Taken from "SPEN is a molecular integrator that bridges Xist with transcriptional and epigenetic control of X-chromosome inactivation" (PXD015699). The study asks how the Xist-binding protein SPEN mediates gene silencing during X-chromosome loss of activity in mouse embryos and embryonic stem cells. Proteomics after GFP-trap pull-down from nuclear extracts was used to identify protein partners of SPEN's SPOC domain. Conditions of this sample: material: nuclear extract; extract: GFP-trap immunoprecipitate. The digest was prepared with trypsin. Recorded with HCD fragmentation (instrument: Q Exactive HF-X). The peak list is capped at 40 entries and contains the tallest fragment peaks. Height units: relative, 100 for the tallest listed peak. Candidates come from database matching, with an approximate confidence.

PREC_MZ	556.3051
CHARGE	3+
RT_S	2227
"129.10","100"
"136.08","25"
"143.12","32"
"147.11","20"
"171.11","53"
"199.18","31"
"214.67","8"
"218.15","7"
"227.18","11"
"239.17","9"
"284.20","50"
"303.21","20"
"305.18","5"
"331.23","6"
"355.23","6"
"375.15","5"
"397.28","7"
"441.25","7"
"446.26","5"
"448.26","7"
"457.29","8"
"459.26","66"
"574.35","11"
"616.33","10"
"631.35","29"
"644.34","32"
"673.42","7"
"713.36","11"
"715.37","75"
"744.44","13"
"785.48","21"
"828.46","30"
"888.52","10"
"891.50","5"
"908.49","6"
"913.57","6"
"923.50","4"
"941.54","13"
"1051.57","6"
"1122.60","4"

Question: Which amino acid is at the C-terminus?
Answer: Lysine, written K.

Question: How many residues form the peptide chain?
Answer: 15 residues.

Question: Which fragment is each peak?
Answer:
| m/z | ion |
|---|---|
| 147.11 | y1 +K |
| 218.15 | y2 +A |
| 331.23 | y3 +L |
| 446.26 | y4 +D |
| 574.35 | y5 +K |
| 673.42 | y6 +V |
| 888.52 | y8 +SQ |
| 1051.57 | y9 +Y |
| 1122.60 | y10 +A |
| 713.36 | y13++ +SSE |
| 616.33 | b6 |
| 129.10 | y1-H2O |
| 136.08 | imm. Y |

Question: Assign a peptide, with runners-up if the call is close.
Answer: KLSSEAYSQVKDLAK - confident, 99%
Further peaks fit a co-eluting peptide: AVLIAGQPGTGK (2+), giving b2 171.11, b3 284.20, b4 397.28, y5 459.26, y7 644.34, y8 715.37, y9 828.46, y10 941.54